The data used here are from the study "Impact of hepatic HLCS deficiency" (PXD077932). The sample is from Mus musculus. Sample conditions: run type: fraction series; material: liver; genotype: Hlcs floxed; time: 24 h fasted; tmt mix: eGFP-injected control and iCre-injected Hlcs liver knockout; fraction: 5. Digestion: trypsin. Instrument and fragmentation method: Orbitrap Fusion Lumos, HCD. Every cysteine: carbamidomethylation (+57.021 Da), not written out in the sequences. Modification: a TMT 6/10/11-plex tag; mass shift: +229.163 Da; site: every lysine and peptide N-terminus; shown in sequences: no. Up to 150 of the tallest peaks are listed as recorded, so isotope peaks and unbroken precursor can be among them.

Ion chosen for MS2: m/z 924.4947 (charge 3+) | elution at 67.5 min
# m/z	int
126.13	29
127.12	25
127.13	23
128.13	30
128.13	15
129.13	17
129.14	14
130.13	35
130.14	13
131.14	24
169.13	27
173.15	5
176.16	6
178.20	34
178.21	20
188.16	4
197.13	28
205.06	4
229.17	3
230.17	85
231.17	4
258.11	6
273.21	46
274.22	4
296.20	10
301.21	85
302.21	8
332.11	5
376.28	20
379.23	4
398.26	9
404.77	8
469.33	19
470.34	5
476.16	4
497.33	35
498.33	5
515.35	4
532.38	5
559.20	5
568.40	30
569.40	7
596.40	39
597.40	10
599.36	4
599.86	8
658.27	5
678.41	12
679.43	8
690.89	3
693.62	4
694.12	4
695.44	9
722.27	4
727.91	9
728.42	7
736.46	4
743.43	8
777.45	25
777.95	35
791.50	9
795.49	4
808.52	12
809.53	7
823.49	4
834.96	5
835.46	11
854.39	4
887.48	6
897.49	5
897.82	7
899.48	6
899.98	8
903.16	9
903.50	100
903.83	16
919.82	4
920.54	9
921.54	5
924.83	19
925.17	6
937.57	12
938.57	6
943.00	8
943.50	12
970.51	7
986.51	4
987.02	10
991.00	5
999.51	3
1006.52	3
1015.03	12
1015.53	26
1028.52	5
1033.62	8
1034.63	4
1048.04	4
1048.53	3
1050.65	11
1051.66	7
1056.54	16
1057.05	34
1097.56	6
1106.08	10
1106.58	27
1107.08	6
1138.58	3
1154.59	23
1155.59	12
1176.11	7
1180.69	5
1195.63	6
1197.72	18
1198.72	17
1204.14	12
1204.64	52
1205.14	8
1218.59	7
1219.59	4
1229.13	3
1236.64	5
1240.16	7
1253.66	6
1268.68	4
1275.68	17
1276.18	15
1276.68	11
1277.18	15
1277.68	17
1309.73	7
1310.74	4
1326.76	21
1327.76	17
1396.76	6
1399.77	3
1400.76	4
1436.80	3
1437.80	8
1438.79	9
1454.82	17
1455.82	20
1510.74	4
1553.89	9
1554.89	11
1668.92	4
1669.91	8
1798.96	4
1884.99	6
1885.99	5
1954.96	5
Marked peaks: 376.28 y(1)+ +K | 532.38 y(2)+ +R | 695.44 y(3)+ +Y | 808.52 y(4)+ +I | 404.77 y(4)++ | 937.57 y(5)+ +E | 1050.65 y(6)+ +L | 1197.72 y(7)+ +F | 599.36 y(7)++ | 1326.76 y(8)+ +E | 1454.82 y(9)+ +Q | 727.91 y(9)++ | 1553.89 y(10)+ +V | 777.45 y(10)++ | 1668.92 y(11)+ +D | 834.96 y(11)++ | 899.48 y(12)++ +E | 1884.99 y(13)+ +S | 943.00 y(13)++ | 986.51 y(14)++ +S | 1015.03 y(15)++ +G | 301.21 b(1)+ +A | 398.26 b(2)+ +P | 497.33 b(3)+ +V | 596.40 b(4)+ +V | 743.43 b(5)+ +M(ox) | 887.48 b(7)+ +GS | 1218.59 b(10)+ +SED | 515.35 y(2)-NH3+ | 678.41 y(3)-NH3+ | 791.50 y(4)-NH3+ | 920.54 y(5)-NH3+ | 1033.62 y(6)-NH3+ | 1180.69 y(7)-NH3+ | 1309.73 y(8)-NH3+ | 1436.80 y(9)-H2O+ | 1437.80 y(9)-NH3+ | 1006.52 y(15)-NH3++ | 679.43 b(5)-CH4SO+ | 736.46 b(6)-CH4SO+ | 823.49 b(7)-CH4SO+ | 1154.59 b(10)-CH4SO+ | 1253.66 b(11)-CH4SO+ | 273.21 a(1)+ | 469.33 a(3)+ | 568.40 a(4)+ | 903.16 precursor-CH4SO+++ | 296.20 int(PVV) | 332.11 int(SED) | 230.17 whole tag | 126.13 reporter | 127.12 reporter | 127.13 reporter | 128.13 reporter | 128.13 reporter | 129.13 reporter | 129.14 reporter | 130.13 reporter | 130.14 reporter | 131.14 reporter | 231.17 whole tag isotope | 274.22 a(1)+ isotope | 302.21 b(1)+ isotope | 470.34 a(3)+ isotope | 498.33 b(3)+ isotope | 569.40 a(4)+ isotope | 597.40 b(4)+ isotope | 728.42 y(9)++ isotope | 777.95 y(10)++ isotope | 809.53 y(4)+ isotope | 899.98 y(12)++ isotope | 921.54 y(5)-NH3+ isotope | 938.57 y(5)+ isotope | 943.50 y(13)++ isotope | 1015.53 y(15)++ isotope | 1034.63 y(6)-NH3+ isotope | 1051.66 y(6)+ isotope | 1155.59 b(10)-CH4SO+ isotope | 1198.72 y(7)+ isotope | 1219.59 b(10)+ isotope | 1310.74 y(8)-NH3+ isotope | 1327.76 y(8)+ isotope | 1438.79 y(9)-NH3+ isotope | 1455.82 y(9)+ isotope | 1554.89 y(10)+ isotope | 1669.91 y(11)+ isotope | 1885.99 y(13)+ isotope
Matches:
1. APVVM(ox)GSSEDVQEFLEIYRK (0.99)
Modifications: oxidation on M5 | Molecular formula: C118[13C]8H201N27[15N]2O38S | From protein: Fructose-1,6-bisphosphatase 1 (Fbp1, Q9QXD6) | Precursor neutral mass: 2770.462 Da | Residues whose order the peaks leave open: none